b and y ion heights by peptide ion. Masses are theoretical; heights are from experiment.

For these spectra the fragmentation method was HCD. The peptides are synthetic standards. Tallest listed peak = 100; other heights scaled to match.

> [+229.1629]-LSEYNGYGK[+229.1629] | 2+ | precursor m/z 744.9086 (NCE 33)
343.254	100	b1
376.276	44	y1
430.286	40	b2
433.297	72	y2
559.329	71	b3
596.361	24	y3
653.382	50	y4
722.392	37	b4
767.425	45	y5
836.435	27	b5
893.457	16	b6
930.488	38	y6
1056.520	14	b7
1059.531	16	y7
1113.541	8	b8
1146.563	49	y8

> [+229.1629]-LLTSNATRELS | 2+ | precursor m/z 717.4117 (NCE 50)
106.050	3	y1
219.134	3	y2
343.254	100	b1
456.338	56	b2
504.278	8	y4
557.386	34	b3
605.325	3	y5
644.418	24	b4
676.362	3	y6
758.461	34	b5
790.405	3	y7
829.498	6	b6
877.437	2	y8
930.546	4	b7

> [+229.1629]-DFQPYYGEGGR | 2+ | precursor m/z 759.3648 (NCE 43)
175.119	37	y1
232.140	4	y2
289.162	34	y3
345.197	100	b1
401.180	4	y7 2+
418.204	2	y4
475.226	8	y5
492.266	33	b2
620.324	55	b3
638.289	7	y6
717.377	5	b4
801.353	5	y7
880.440	8	b5
898.405	20	y8
1026.464	2	y9
1100.525	1	b7
1173.532	23	y10

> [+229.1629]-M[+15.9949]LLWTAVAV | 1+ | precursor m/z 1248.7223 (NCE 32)
377.206	39	b1
490.290	53	b2
603.374	100	b3
789.453	48	b4
890.501	46	b5
961.538	56	b6
1060.606	37	b7
1131.643	14	b8

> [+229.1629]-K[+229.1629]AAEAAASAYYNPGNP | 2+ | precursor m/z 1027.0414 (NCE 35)
116.071	8	y1
230.114	9	y2
287.135	7	y3
384.188	45	y4
498.231	5	y5
579.848	65	b8 2+
587.428	19	b1
615.366	100	b9 2+
658.465	9	b2
696.898	71	b10 2+
729.502	11	b3
778.430	21	b11 2+
835.451	40	b12 2+
858.545	22	b4
929.582	15	b5
969.510	9	b15 2+
1000.619	22	b6
1071.656	21	b7
1158.688	20	b8
1229.725	27	b9
1392.789	24	b10
1555.852	9	b11
1669.895	14	b12

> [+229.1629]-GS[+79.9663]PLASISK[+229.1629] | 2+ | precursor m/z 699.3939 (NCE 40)
287.192	80	b1
376.276	73	y1
454.190	38	b2
463.308	100	y2
576.392	31	y3
663.424	61	y4
664.327	9	b4
734.461	45	y5
847.545	10	y6
944.598	77	y7

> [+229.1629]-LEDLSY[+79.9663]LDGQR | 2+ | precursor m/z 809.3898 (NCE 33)
175.119	16	y1
303.178	3	y2
343.254	15	b1
360.199	100	y3
472.297	13	b2
475.226	3	y4
587.324	42	b3
700.408	11	b4
787.440	6	b5
831.340	2	y6
918.372	4	y7
1030.470	6	b6
1031.456	22	y8
1143.554	4	b7
1146.483	5	y9
1258.581	34	b8
1275.525	5	y10
1315.602	2	b9
1443.661	5	b10

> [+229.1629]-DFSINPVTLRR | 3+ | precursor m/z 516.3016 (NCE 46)
175.119	72	y1
273.180	3	y4 2+
322.714	1	y5 2+
331.220	2	y2
345.197	58	b1
371.240	13	y6 2+
444.304	2	y3
492.266	57	b2
528.320	22	y9 2+
545.352	9	y4
579.298	100	b3
601.854	1	y10 2+
644.420	3	y5
692.382	19	b4
741.473	5	y6
806.425	19	b5
855.516	1	y7

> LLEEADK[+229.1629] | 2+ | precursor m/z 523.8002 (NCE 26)
227.175	70	b2
346.195	3	y4 2+
356.218	25	b3
376.276	47	y1
410.716	21	y5 2+
467.258	17	y6 2+
485.261	16	b4
491.303	75	y2
556.298	6	b5
562.340	82	y3
671.325	4	b6
691.382	74	y4
820.425	100	y5
933.509	4	y6

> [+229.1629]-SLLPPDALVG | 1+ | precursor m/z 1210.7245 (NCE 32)
317.202	8	b1
430.286	44	b2
543.370	100	b3
571.309	2	y6
640.423	6	b4
668.361	77	y7
781.445	2	y8
852.503	19	b6
923.540	8	b7
1036.624	9	b8
1135.692	6	b9

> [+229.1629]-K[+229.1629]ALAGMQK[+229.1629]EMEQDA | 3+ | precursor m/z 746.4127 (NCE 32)
205.082	23	y2
294.218	23	b1 2+
329.736	50	b2 2+
333.140	15	y3
386.278	100	b3 2+
421.797	70	b4 2+
450.308	55	b5 2+
515.828	38	b6 2+
579.857	33	b7 2+
587.428	23	b1
658.465	10	b2
758.486	33	b8 2+
771.549	15	b3
823.007	50	b9 2+
842.586	15	b4
888.528	30	b10 2+
899.608	10	b5
953.049	35	b11 2+
1017.078	8	b12 2+
1030.648	10	b6
1079.524	12	y7
1158.707	8	b7
1207.583	10	y8
1395.645	12	y10
1466.682	8	y11